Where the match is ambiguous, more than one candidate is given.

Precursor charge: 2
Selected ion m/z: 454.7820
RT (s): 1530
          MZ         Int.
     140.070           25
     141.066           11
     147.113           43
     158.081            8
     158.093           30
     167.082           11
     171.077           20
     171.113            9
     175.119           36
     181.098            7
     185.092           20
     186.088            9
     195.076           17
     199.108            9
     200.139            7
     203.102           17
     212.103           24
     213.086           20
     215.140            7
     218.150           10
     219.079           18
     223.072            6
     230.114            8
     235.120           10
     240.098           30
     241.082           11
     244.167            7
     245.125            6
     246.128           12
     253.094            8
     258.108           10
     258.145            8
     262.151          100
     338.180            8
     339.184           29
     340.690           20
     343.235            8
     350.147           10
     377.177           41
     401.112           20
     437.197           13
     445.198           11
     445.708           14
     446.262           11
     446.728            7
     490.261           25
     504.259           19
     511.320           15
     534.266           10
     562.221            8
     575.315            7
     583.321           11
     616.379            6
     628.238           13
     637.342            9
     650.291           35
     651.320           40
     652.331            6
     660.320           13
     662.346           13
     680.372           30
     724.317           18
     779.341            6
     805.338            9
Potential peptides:
1. TPAKPAPVK - strong, 90%
PTMs: none
Formula: C42H73N11O11
Monoisotopic mass: 907.5491 Da
Share of listed intensity explained: 10%
Backbone bonds with an ion: 4 of 8
Protein: Nucleolar and coiled-body phosphoprotein 1 (Nolc1, P41777)
Location: 358-366
Organism: Rattus norvegicus
Precursor neutral mass: 907.549 Da
Residues the ladder does not order: T1-P2, A3-K4, P5-A6, P7-V8
Explained peaks:
y1: 147.11
a2: 171.11
b2-H2O: 181.10
b2: 199.11
y3: 343.24
prec-NH3 2+: 446.26
y5: 511.32

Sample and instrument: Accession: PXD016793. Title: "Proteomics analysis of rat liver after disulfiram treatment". The biological material was derived from Rattus norvegicus. The sample: strain: Sprague-Dawley; material: liver; treatment: none (standard diet alone); dose: 0 mg/kg body weight; medium: standard diet; time: 12 weeks. The protease used was trypsin. Fragment spectra were generated by HCD and measured on Q Exactive.